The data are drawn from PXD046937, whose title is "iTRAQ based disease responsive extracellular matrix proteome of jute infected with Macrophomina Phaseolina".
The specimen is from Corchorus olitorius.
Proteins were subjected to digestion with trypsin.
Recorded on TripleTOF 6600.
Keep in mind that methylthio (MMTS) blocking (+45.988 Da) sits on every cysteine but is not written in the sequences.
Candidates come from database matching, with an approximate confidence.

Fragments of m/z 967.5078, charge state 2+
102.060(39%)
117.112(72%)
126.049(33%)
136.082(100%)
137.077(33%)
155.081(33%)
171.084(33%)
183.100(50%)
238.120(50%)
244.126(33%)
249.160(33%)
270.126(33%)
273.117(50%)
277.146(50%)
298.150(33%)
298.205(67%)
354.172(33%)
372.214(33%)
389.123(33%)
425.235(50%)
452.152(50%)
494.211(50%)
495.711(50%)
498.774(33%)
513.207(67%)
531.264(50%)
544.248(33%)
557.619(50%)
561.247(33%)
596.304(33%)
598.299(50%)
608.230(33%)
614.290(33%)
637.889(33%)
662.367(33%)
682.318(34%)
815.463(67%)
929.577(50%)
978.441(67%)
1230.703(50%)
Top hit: LYNADQGMLIALANTGIR [60%]
Precursor neutral mass: 1933.001 Da
Assigned peaks: 249.160: a2, 277.146: b2, 815.463: y8